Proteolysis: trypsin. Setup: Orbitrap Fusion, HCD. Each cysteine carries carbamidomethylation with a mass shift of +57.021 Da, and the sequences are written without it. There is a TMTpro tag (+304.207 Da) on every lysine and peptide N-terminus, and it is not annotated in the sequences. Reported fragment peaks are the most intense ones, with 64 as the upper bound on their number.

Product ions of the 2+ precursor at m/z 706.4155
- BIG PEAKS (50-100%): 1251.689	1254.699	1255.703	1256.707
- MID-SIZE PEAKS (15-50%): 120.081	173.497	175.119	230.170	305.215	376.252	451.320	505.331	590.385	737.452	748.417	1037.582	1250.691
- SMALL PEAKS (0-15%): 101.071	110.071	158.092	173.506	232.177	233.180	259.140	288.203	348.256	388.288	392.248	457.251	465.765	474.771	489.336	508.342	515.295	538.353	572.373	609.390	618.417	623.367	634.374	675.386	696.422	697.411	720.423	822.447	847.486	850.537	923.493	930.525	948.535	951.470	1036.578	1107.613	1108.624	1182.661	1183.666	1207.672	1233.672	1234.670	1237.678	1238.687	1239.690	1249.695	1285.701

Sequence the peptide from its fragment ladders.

A precursor at m/z 706.4155 with charge 2+ means a neutral mass of 1410.816 Da.

y series, C-terminal residue first, counted from water plus a proton (19.018):
y1 175.119: +156.101 = R
y ion 822.447: +647.328 = a gap, not read here
y ion 923.493: +101.046 = T
y ion 1036.578: +113.085 = L/I
Mass difference, last y ion to MH+: 375.25 = A with the terminal +304.21

Beginning at a proton (1.007), read the b ions from the N-terminus:
b1 376.252: +375.245 = A with the terminal +304.21
b2 489.336: +113.084 = L/I
b3 590.385: +101.049 = T
b4 737.452: +147.067 = F
b5 850.537: +113.085 = L/I

Joining the ladders at b 850.537 and y 175.119: 387.17 = a gap, not read here

Partial sequence: ALTFL<387.17>R. Each L may be isoleucine.

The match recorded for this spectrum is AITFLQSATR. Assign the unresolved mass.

387.17: QSAT, 387.175 by calculation
The peptide's calculated mass is 1410.816 Da.

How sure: 0.99
Ion assignments: imm Q = 101.071, imm F = 120.081, y1-NH3 = 158.092, y1 = 175.119, y2-NH3 = 259.140, intact tag = 305.215, a1 = 348.256, b1 = 376.252, b2 = 489.336, b3-H2O = 572.373, b3 = 590.385, precursor-H2O++ = 697.411, b4 = 737.452, y7 = 822.447, b5 = 850.537, y8 = 923.493, y9 = 1036.578